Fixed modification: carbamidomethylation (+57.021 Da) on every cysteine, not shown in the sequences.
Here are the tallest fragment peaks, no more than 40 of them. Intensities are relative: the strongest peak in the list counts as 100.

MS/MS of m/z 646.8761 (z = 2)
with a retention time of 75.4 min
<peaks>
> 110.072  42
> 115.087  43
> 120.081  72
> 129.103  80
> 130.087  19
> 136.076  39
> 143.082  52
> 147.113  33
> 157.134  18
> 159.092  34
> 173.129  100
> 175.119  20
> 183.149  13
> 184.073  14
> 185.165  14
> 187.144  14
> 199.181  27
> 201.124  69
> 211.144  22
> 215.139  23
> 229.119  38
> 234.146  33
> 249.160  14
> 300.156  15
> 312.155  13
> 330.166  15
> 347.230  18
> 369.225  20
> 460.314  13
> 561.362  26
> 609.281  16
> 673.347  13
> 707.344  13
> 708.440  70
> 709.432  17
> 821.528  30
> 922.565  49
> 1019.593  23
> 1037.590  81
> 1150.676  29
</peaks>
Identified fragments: 147.11 -> y1, 234.15 -> y2, 347.23 -> y3, 460.31 -> y4, 561.36 -> y5, 922.57 -> y8, 1037.59 -> y9, 1150.68 -> y10, 143.08 -> b2, 129.10 -> y1-H2O, 130.09 -> y1-NH3, 115.09 -> a2, 173.13 -> internal-LS-CO, 187.14 -> internal-TL-CO, 201.12 -> internal-LS, 215.14 -> internal-TL, 229.12 -> internal-LD, 300.16 -> internal-ALD, 312.16 -> internal-LDT-H2O, 330.17 -> internal-LDT, 120.08 -> immonium F
Possible identities:
#1 AALDTLFTLLSK [high]
Monoisotopic mass: 1291.7388 Da
Error: -0.9 ppm
Bond coverage: 8 of 11
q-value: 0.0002
Protein match: TATA-binding protein-associated factor 172 (btaf1, A0A8M2BGW0)
Protein positions: 545-556
Neutral mass: 1291.738 Da
Residues the ladder does not order: T5-F7

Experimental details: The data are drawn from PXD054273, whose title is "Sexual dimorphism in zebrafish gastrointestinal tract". The sample comes from Danio rerio. Experimental condition: material: gastrointestinal tract. The sample was digested using trypsin. The mass spectrometer used was Q Exactive HF, with HCD as the fragmentation method.